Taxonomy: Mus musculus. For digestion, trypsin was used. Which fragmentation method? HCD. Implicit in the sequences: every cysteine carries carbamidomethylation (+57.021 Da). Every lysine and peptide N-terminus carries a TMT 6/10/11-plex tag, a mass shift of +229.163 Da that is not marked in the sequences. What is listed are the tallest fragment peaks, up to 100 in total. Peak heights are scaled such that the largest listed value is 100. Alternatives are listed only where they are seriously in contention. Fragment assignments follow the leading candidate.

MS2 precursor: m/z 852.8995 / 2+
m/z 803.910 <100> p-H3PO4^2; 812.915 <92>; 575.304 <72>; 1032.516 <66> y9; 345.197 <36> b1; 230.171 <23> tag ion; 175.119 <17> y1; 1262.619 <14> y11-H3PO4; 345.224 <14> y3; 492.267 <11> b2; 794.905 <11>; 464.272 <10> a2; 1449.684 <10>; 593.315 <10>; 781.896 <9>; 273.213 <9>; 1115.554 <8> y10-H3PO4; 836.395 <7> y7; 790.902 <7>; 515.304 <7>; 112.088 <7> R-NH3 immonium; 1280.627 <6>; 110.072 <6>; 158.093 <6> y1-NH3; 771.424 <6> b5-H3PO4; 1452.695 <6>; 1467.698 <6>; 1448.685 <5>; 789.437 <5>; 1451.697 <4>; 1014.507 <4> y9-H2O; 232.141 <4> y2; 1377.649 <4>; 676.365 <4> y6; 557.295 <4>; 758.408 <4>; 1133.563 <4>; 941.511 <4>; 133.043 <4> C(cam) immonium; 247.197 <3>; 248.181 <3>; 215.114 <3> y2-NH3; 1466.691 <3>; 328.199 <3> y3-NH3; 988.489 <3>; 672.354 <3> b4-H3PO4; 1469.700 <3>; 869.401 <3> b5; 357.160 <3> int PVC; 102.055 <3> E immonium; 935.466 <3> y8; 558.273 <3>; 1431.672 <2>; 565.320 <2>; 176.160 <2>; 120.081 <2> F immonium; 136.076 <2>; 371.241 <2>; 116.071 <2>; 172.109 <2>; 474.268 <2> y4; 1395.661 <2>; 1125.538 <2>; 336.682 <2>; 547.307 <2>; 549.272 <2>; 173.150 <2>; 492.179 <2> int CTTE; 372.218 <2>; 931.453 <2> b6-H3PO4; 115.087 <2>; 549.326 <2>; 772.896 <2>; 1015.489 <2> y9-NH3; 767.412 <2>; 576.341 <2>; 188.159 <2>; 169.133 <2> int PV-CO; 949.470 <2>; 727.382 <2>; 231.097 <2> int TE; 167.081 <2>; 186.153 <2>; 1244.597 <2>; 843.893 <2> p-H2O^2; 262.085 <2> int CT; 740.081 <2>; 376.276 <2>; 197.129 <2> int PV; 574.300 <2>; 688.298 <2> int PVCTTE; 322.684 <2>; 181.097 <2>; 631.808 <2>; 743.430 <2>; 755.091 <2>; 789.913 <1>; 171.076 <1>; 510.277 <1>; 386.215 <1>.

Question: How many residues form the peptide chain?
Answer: It contains 12 residues.

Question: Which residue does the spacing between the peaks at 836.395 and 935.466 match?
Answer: Measured gap 99.071 versus residue mass 99.068: a match to valine (V).

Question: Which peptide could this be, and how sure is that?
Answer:
1. DFT[+79.9663]PVCTTELGR (prob. 0.99)

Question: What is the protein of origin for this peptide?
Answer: Peroxiredoxin-6 (Prdx6, O08709), residues 42 to 53 (shared; other genes: 1).

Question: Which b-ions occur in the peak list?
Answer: b1, b2 and b5.

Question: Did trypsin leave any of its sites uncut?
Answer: No missed sites.

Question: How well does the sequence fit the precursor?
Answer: The mass error is +3.0 ppm, as the calculated m/z is 852.8969.